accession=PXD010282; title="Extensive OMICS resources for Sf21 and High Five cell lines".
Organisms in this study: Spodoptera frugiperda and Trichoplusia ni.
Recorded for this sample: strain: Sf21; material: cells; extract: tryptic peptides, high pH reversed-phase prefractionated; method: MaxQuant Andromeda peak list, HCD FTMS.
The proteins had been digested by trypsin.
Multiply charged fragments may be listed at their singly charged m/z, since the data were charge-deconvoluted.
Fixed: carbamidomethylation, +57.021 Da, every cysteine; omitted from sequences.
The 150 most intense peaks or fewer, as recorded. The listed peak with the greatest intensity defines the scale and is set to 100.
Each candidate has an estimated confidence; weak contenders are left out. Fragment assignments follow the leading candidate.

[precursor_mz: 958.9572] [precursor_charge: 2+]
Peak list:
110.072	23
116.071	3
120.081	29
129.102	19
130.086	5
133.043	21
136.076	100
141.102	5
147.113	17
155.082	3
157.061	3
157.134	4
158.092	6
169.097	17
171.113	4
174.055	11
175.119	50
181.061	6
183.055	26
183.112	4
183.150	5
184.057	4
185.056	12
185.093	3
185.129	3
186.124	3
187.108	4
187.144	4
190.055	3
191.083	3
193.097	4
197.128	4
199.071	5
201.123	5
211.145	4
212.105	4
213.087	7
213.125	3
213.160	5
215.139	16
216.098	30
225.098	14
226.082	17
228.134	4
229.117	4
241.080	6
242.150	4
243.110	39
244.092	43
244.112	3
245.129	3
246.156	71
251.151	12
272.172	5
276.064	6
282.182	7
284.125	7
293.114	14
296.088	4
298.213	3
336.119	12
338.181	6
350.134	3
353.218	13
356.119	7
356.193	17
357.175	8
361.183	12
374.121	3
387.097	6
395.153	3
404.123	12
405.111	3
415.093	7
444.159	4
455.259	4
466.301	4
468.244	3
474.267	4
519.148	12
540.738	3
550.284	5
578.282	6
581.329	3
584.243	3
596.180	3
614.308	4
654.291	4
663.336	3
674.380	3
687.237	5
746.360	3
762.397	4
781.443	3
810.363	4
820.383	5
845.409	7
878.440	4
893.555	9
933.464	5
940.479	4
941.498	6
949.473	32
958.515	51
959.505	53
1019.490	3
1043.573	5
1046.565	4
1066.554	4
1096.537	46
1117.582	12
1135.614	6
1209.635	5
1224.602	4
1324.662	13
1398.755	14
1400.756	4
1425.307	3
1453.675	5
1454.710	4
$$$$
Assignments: 110.072 H immonium; 133.043 C(cam) immonium; 136.076 Y immonium; 216.098 a2; 225.098 y2-H2O; 226.082 b2-H2O; 243.110 y2; 244.092 b2; 244.112 y2 isotope; 282.182 internal PAL; 284.125 internal DPA; 298.213 internal LAL; 338.181 y3-H2O; 353.218 internal PALA; 356.193 y3; 387.097 b3-NH3; 404.123 b3; 455.259 y4; 466.301 internal PALAL; 519.148 b4; 550.284 y10-H2O^2; 687.237 b6; 820.383 y7; 933.464 y8; 1117.582 y10; 1398.755 y13
ID: NECDPALALLSDYVLHS
How sure: almost certain, 99%
Modified residues: only the fixed ones
Matched intensity: 34%
Backbone bonds with an ion: 10 of 16
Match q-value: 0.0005
Measured neutral mass: 1915.900 Da
Order not shown by the fragments: N1-E2, P5-A6, A8-L9, S11-Y13, H16-S17